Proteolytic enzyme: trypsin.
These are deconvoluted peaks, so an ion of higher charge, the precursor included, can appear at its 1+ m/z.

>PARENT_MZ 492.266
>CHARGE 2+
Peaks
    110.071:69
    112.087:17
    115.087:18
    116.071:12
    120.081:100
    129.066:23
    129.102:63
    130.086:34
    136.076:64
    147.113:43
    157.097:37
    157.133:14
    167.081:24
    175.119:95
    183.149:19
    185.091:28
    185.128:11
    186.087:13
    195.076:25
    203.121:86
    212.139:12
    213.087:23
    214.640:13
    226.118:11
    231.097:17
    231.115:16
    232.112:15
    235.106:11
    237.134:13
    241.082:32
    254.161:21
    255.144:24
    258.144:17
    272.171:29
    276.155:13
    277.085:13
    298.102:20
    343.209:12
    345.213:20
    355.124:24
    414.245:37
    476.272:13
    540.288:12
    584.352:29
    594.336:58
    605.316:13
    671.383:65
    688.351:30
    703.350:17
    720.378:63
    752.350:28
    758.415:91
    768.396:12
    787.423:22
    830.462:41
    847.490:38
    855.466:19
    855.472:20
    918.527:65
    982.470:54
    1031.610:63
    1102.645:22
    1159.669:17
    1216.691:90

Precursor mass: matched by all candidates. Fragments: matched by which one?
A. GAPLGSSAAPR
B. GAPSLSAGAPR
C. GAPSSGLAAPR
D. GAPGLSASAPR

Option C.

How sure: 99%
Peak assignments: {"175.119": "y1", "272.171": "y2", "343.209": "y3", "414.245": "y4", "584.352": "y6", "671.383": "y7", "758.415": "y8", "855.466": "y9", "129.066": "b2", "226.118": "b3", "254.161": "y2-H2O", "255.144": "y2-NH3", "258.144": "internal SGL", "112.087": "Imm-R-NH3"}